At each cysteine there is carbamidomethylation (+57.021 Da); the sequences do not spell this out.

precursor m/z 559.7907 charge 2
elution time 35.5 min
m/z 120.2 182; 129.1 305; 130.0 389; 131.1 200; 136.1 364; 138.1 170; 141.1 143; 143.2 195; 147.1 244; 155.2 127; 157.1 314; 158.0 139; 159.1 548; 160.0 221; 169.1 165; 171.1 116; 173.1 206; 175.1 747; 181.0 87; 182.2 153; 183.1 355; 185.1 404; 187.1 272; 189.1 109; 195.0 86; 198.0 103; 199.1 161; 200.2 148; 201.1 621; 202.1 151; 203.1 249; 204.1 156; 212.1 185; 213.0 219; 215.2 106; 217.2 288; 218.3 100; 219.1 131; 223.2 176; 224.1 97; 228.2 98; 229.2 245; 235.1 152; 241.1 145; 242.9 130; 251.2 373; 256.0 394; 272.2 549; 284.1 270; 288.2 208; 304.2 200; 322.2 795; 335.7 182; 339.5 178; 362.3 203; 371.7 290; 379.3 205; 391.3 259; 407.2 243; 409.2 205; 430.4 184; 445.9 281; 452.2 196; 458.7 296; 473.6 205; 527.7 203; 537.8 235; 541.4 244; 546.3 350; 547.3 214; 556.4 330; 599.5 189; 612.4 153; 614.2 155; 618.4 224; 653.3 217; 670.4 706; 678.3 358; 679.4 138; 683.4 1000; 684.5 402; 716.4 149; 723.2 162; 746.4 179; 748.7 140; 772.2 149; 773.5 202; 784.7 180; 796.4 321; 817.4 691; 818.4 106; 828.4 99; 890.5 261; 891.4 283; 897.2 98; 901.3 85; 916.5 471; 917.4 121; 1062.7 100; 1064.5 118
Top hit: TTVFNHFPR
Confidence: almost certain
Also possible: -
Molecular formula: C52H75N15O13
Share of listed intensity explained: 32%
Bonds covered: 5 of 8
Peak annotations:
ion	m/z
immonium F	120.2
y1-H2O	157.1
y1 or a2	175.1
b2-H2O	185.1
b2	203.1
y2	272.2
b3-H2O	284.1
y5^2	335.7
y6^2	409.2
y7^2	458.7
b5-NH3	546.3
y4	556.4
y5-NH3	653.3
y5	670.4
b6-NH3	683.4
b6-NH3 13C	684.5
y6	817.4
y6 13C	818.4
y7	916.5
y7 13C	917.4

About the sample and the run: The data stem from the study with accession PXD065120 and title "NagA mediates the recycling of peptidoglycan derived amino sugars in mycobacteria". organism=Mycolicibacterium smegmatis. Recorded for this sample: material: whole cells; medium: Middlebrook 7H9; time: mid-exponential phase (OD600 0.8); genotype: nagA deletion mutant. The peptides come from proteins digested with trypsin. The experiment used Orbitrap Fusion as its mass spectrometer. Fragment masses are of low resolution, good to about 0.5 m/z.